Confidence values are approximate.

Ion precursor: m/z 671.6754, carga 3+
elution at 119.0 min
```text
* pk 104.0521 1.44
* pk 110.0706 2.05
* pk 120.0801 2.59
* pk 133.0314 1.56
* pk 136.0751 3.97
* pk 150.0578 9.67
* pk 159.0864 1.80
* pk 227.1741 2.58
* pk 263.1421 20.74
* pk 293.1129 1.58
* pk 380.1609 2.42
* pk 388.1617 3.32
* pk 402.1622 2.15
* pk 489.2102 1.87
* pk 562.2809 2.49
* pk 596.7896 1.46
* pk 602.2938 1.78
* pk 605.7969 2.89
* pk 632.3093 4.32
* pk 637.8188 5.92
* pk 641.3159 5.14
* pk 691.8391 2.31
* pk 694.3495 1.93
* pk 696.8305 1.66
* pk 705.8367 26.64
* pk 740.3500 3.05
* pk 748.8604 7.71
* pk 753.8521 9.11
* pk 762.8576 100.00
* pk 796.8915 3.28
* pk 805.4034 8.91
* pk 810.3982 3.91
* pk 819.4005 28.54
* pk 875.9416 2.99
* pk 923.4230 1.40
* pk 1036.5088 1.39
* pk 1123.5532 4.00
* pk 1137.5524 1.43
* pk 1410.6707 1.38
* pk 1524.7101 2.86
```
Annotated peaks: 150.06 [y1], 263.14 [y2], 388.16 [b3], 489.21 [b4], 602.29 [b5], 1123.55 [b10], 562.28 [b10^2], 605.80 [b11^2], 641.32 [b12^2], 1410.67 [b13], 705.84 [b13^2], 1524.71 [b14], 762.86 [b14^2], 819.40 [b15^2], 875.94 [b16^2], 596.79 [b11-H2O^2], 632.31 [b12-H2O^2], 696.83 [b13-H2O^2], 753.85 [b14-H2O^2], 810.40 [b15-H2O^2], 227.17 [int(LI)], 402.16 [int(SAEN)], 104.05 [immonium M], 110.07 [immonium H], 136.08 [immonium Y]
Match: SYHTLIDHGVSAENIILM 99%
Mods: none
Formula: C89H141N23O28S
Calculated monoisotopic mass: 2012.0037 Da
Cleavages seen: 11 of 17
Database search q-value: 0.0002
Neutral mass: 2012.004 Da

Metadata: The sample originates from Heligmosomoides polygyrus bakeri. The sample: material: excretory-secretory products; time: L4 stage (6 days post infection). Enzyme: trypsin. Spectrometer: LTQ Orbitrap Elite.